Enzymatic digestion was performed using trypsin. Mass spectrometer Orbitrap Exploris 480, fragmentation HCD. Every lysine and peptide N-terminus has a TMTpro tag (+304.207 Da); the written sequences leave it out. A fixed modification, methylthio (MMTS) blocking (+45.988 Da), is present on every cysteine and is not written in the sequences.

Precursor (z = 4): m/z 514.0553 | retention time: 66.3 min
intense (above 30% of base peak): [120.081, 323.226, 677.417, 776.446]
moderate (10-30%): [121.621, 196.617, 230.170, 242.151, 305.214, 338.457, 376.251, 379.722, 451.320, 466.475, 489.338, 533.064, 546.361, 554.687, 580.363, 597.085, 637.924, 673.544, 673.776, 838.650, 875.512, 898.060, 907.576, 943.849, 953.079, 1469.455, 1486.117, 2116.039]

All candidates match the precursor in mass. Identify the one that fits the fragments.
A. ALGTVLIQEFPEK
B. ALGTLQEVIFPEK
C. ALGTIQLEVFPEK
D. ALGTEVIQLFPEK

ALGTEVIQLFPEK, option D.

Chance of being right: 0.99
Matched peaks: [(120.081, "immonium F"), (242.151, "internal IQ"), (305.214, "whole tag"), (376.251, "b1"), (451.320, "y1"), (489.338, "b2"), (546.361, "b3"), (580.363, "y2"), (677.417, "y3"), (776.446, "b5"), (875.512, "b6")]